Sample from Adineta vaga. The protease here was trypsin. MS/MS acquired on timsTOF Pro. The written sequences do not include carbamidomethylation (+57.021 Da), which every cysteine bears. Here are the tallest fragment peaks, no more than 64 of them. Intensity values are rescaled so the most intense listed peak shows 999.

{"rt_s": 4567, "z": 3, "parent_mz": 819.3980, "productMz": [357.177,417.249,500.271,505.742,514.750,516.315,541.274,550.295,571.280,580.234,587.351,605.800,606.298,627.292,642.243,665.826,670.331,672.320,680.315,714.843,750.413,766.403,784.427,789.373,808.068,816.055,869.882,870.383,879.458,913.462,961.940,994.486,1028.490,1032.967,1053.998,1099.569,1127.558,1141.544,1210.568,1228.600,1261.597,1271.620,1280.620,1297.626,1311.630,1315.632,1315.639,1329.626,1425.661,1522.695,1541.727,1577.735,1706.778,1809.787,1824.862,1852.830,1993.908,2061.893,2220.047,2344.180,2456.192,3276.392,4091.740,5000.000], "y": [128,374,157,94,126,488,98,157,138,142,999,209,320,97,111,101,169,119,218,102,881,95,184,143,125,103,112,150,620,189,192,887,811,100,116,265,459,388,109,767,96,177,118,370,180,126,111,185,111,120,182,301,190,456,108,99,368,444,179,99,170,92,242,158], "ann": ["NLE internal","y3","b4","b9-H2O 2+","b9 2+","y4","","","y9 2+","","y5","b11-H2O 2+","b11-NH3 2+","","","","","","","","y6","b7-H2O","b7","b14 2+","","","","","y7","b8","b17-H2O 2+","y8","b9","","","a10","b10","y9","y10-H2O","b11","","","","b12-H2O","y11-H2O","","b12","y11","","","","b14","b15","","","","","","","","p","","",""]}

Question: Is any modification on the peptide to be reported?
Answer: No, there is none to report.

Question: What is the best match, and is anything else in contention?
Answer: EKLEGNLEDVTSFDEYAVEIR
Estimated probability: 0.99

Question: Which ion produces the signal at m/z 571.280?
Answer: The signal at m/z 571.280 corresponds to y9 2+, namely the last 9 residues (FDEYAVEIR), charge 2+.

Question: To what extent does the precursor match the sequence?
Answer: Calculated m/z: 819.3991; error: -1.3 ppm.

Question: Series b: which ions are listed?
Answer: b4, b7, b8, b9, b10, b11, b12, b14 and b15.